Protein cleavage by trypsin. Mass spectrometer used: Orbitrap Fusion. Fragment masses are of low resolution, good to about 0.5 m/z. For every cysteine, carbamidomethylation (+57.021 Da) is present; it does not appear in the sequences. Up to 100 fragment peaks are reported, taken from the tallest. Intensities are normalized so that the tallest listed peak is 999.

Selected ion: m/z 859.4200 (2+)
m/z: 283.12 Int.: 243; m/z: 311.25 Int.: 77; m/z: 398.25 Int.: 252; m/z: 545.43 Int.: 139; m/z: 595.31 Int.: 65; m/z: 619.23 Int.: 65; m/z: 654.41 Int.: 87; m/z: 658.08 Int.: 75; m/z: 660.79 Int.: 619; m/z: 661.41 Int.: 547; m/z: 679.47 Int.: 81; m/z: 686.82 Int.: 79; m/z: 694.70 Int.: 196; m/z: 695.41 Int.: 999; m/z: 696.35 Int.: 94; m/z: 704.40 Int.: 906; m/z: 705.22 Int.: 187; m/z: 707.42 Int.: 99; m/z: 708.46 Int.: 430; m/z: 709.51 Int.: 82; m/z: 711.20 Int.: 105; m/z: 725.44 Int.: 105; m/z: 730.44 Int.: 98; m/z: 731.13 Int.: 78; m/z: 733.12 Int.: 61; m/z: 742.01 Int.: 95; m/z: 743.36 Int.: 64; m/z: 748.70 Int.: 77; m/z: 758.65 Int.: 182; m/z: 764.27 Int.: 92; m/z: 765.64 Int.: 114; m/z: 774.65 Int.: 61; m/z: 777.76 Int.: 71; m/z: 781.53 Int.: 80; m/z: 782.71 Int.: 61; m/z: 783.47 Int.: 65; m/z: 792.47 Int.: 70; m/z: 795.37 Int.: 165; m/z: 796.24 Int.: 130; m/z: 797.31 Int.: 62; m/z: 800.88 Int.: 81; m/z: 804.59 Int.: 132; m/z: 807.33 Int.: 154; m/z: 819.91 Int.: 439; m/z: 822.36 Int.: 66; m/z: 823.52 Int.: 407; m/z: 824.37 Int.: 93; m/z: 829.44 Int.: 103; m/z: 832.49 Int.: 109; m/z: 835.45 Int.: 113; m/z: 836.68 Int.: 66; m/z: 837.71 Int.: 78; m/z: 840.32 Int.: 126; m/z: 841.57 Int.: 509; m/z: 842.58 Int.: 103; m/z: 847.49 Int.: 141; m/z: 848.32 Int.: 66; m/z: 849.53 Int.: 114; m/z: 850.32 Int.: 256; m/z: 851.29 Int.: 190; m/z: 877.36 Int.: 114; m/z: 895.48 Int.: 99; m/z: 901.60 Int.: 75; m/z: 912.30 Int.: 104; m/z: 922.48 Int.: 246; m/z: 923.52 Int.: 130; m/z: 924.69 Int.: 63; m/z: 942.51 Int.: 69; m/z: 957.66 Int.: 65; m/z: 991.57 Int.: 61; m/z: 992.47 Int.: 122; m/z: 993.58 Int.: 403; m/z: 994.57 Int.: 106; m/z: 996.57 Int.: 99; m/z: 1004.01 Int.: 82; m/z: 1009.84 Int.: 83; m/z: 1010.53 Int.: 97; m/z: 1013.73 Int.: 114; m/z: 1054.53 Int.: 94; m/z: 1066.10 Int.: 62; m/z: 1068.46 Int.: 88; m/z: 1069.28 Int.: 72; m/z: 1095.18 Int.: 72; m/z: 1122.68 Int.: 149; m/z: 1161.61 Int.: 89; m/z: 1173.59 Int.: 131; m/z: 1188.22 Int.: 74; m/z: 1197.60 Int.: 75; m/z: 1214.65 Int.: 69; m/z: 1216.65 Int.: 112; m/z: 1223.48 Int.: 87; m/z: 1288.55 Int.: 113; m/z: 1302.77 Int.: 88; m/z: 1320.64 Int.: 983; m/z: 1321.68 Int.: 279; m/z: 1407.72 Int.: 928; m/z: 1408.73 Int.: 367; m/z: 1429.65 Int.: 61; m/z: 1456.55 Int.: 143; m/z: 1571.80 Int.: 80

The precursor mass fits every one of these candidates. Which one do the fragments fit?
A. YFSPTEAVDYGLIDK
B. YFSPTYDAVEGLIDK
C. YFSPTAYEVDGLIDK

A; YFSPTEAVDYGLIDK.

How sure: 0.99
Matched peaks: 283.12 a2; 311.25 b2; 398.25 b3; 545.43 y5; 660.79 y12++; 695.41 y13-H2O++; 704.40 y13++; 707.42 b6-H2O; 708.46 y6; 709.51 y6 isotope; 725.44 b6; 823.52 y7; 824.37 y7 isotope; 850.32 parent-H2O++; 877.36 b8-H2O; 895.48 b8; 922.48 y8; 923.52 y8 isotope; 992.47 b9-H2O; 993.58 y9; 994.57 y9 isotope; 1010.53 b9; 1122.68 y10; 1173.59 b10; 1223.48 y11; 1302.77 y12-H2O; 1320.64 y12; 1321.68 y12 isotope; 1407.72 y13; 1408.73 y13 isotope; 1456.55 b13; 1571.80 b14